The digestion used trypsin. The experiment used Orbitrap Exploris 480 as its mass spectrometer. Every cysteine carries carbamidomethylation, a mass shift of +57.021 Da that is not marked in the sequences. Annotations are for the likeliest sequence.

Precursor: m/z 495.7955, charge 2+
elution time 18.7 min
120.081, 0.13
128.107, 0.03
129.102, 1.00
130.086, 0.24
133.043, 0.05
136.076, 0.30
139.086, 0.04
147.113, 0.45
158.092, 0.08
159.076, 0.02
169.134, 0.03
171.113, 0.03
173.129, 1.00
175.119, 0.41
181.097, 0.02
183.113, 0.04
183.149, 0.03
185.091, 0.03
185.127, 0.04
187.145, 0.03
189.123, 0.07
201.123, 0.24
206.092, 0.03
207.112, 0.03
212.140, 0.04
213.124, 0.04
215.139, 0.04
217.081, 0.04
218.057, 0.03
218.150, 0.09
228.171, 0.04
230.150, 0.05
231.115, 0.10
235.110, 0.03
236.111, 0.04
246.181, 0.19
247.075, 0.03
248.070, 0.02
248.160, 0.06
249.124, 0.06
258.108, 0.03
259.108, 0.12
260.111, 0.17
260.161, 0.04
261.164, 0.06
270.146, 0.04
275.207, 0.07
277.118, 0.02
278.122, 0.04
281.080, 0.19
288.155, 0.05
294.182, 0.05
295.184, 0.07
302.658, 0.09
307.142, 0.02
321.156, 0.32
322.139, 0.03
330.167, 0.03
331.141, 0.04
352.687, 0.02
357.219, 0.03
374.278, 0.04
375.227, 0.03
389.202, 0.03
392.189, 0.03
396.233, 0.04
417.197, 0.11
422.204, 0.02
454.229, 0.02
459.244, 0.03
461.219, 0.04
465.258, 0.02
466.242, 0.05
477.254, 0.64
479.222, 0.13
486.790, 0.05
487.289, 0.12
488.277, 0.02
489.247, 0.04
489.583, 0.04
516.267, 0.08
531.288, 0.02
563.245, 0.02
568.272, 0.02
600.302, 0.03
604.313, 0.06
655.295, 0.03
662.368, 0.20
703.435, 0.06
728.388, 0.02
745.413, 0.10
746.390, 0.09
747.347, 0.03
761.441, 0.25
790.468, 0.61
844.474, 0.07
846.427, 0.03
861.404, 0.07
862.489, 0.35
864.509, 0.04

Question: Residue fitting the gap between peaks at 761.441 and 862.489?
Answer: Spacing 101.048 -> threonine (T), residue mass 101.048.

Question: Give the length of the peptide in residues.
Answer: It contains 9 residues.

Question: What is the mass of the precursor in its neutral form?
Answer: Computed: 989.576 Da. Method: (m/z − 1.00728) × 2.

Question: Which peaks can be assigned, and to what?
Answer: 129.102 is y1-H2O; 130.086 is y1-NH3; 147.113 is y1; 212.140 is b2-H2O; 213.124 is b2-NH3; 228.171 is y2-H2O; 230.150 is b2; 246.181 is y2; 270.146 is int TVS-H2O; 288.155 is int TVS; 330.167 is int SLE; 375.227 is y3; 417.197 is int SSLE; 486.790 is p-H2O(2+); 662.368 is y6; 728.388 is b7-NH3; 745.413 is b7; 761.441 is y7; 844.474 is b8; 862.489 is y8

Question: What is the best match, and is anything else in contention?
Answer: {"KTVSSLEVK": "high, 99%"}

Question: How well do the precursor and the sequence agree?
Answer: Computed m/z 495.7951, giving +0.7 ppm error.

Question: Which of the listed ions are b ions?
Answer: b2, b7 and b8.